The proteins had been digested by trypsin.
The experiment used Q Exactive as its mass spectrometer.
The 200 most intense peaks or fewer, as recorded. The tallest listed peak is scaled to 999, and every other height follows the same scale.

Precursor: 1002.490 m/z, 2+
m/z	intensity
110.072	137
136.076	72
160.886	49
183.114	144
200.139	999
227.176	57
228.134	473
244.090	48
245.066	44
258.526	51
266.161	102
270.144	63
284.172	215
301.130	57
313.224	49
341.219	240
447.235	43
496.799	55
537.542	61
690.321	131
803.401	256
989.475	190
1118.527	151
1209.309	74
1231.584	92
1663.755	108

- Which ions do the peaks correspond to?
  200.139 -> a(2); 228.134 -> b(2); 803.401 -> y(6); 341.219 -> b(3); 284.172 -> y(2); 989.475 -> y(7); 1118.527 -> y(8); 110.072 -> Imm-H; 690.321 -> y(5); 1663.755 -> y(13); 266.161 -> y(2)-H2O; 136.076 -> Imm-Y; 227.176 -> LL internal; 301.130 -> YH internal; 313.224 -> a(3); 447.235 -> y(3)

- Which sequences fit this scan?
  * NLLSSEEIEWLNEYHK: secure

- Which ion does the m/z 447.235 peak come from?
  Peak m/z 447.235 -> y(3): the last 3 residues (YHK), charge 1+.

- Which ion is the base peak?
  The peak at m/z 200.139 is a(2): the first 2 residues (NL), charge 1+, minus CO.

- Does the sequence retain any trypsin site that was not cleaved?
  No missed cleavages.

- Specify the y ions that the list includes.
  y2, y3, y5, y6, y7, y8 and y13.